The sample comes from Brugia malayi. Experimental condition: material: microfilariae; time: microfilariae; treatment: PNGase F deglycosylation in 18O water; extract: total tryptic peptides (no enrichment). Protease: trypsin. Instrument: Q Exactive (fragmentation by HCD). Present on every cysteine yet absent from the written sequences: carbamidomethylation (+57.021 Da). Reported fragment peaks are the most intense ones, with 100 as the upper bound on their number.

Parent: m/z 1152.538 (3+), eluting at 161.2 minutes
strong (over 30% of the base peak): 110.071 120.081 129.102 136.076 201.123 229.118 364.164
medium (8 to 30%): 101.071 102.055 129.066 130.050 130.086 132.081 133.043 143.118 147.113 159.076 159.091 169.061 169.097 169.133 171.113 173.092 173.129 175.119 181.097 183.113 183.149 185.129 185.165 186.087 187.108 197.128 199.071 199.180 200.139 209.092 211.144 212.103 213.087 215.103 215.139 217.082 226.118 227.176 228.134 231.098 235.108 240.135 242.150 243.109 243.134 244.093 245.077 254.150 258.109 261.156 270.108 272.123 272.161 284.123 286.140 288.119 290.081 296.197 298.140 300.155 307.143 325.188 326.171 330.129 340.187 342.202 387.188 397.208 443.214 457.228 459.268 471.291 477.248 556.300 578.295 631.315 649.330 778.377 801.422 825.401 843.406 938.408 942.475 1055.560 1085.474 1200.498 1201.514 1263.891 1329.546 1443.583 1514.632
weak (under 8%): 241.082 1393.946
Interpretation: DLLDVDTAVLMGANLATEVANEDFCEATIGCK [99%]
Chemical formula: C145H235N37O54S3; Monoisotopic mass: 3454.5942 Da; Explained intensity: 67%; Protein's organism: Brugia malayi; Measured neutral mass: 3454.592 Da; Residues whose order the peaks leave open: D1-L2, D6-A8, M11-V19
Fragment assignments: 120.08 -> immonium F, 364.16 -> y3, 201.12 -> a2, 229.12 -> b2, 129.10 -> y1-H2O, 197.13 -> internal TI-H2O, 147.11 -> y1, 942.48 -> b9, 457.23 -> b4, 477.25 -> y4, 342.20 -> b3, 843.41 -> b8, 228.13 -> internal NL, 578.30 -> y5, 101.07 -> internal GA-CO, 307.14 -> y2, 143.12 -> internal AV-CO, 187.11 -> internal DV-CO, 130.09 -> y1-NH3, 186.09 -> internal AN, 1055.56 -> b10, 200.14 -> internal NL-CO, 649.33 -> y6, 556.30 -> b5, 102.06 -> immonium E, 1200.50 -> y10, 171.11 -> internal AV, 270.11 -> internal DTA-H2O, 215.14 -> internal TI, 133.04 -> immonium C(cam), 227.18 -> internal LL, 199.18 -> internal LL-CO, 938.41 -> y8, 215.10 -> internal DV, 825.40 -> b8-H2O, 199.07 -> internal DT-H2O, 129.07 -> internal GA, 231.10 -> internal TE, 1443.58 -> y12, 288.12 -> internal DTA, 300.16 -> internal EVA, 244.09 -> internal NE, 778.38 -> y7, 217.08 -> internal DT, 243.11 -> internal GAN, 1514.63 -> y13, 245.08 -> internal ED, 1085.47 -> y9, 290.08 -> internal CE, 213.09 -> internal TE-H2O, 1329.55 -> y11, 443.21 -> internal LDVD, 254.15 -> internal TAV-H2O, 330.13 -> internal DVD, 173.09 -> internal TA, 387.19 -> internal VDTA, 272.16 -> internal TAV, 185.13 -> internal LA